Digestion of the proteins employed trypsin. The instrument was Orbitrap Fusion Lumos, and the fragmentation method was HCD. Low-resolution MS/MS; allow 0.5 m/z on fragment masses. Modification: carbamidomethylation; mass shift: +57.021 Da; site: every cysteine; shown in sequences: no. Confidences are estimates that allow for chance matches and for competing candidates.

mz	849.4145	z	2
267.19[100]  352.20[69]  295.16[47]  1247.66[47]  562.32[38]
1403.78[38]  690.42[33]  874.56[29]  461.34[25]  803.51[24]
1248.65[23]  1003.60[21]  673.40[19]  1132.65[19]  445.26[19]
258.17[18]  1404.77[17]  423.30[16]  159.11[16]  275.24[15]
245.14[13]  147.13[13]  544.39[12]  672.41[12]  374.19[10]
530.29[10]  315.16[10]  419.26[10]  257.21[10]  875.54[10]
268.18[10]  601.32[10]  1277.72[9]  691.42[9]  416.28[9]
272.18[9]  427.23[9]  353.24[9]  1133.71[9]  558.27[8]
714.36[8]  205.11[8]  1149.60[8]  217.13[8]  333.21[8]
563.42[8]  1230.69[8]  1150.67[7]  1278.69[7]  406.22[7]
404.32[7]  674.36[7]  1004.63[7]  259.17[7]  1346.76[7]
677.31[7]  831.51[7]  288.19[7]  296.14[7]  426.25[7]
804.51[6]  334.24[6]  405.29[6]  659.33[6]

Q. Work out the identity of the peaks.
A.
- y1, 147.13
- immonium W, 159.11
- y2-H2O, 257.21
- y2-NH3, 258.17
- a2, 267.19
- y2, 275.24
- b2, 295.16
- b3, 352.20
- b3 isotope, 353.24
- a4, 423.30
- y3, 461.34
- y4-H2O, 544.39
- y4, 562.32
- y4 isotope, 563.42
- y5-H2O, 672.41
- y5-NH3, 673.40
- y5-NH3 isotope, 674.36
- b6-H2O, 677.31
- y5, 690.42
- y5 isotope, 691.42
- y6, 803.51
- y6 isotope, 804.51
- y7, 874.56
- y7 isotope, 875.54
- y8, 1003.60
- y8 isotope, 1004.63
- y9, 1132.65
- y9 isotope, 1133.71
- y10-NH3, 1230.69
- y10, 1247.66
- y10 isotope, 1248.65
- y11, 1346.76
- y12, 1403.78
- y12 isotope, 1404.77

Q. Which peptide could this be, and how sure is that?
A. FFGVDEEAIQTWQK, 0.99

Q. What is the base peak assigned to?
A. That peak, m/z 267.19, is a2: the first 2 residues (FF), charge 1+, minus CO.

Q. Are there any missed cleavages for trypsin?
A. The peptide contains none.

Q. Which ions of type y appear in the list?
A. y1, y2, y3, y4, y5, y6, y7, y8, y9, y10, y11 and y12.